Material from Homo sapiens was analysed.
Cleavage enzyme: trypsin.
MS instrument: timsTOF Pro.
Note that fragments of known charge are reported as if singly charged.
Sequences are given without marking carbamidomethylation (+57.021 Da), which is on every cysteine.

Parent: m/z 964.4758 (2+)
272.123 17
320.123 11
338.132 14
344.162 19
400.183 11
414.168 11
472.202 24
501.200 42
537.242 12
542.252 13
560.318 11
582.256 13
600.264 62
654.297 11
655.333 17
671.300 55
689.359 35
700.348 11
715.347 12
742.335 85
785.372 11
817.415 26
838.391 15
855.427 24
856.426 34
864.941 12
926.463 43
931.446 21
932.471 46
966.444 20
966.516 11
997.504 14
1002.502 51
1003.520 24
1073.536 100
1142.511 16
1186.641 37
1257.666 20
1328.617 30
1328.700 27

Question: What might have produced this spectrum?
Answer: AEAAEQAALAANQESNIAR
Estimated probability: 0.99

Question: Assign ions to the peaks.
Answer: 272.123 b3; 400.183 internal AAEQ; 472.202 b5; 560.318 y5; 582.256 b6-H2O; 600.264 b6; 671.300 b7; 689.359 y6; 742.335 b8; 817.415 y7; 838.391 b9-NH3; 855.427 b9; 926.463 b10; 931.446 y8; 997.504 b11; 1002.502 y9; 1073.536 y10; 1186.641 y11; 1257.666 y12; 1328.700 y13

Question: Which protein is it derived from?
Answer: Junctophilin-2 (JPH2, Q9BR39), residues 398 to 416.

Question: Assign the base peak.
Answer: The annotation at m/z 1073.536 is y10, which stands for the last 10 residues (AANQESNIAR), charge 1+.

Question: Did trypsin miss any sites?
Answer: Zero missed sites.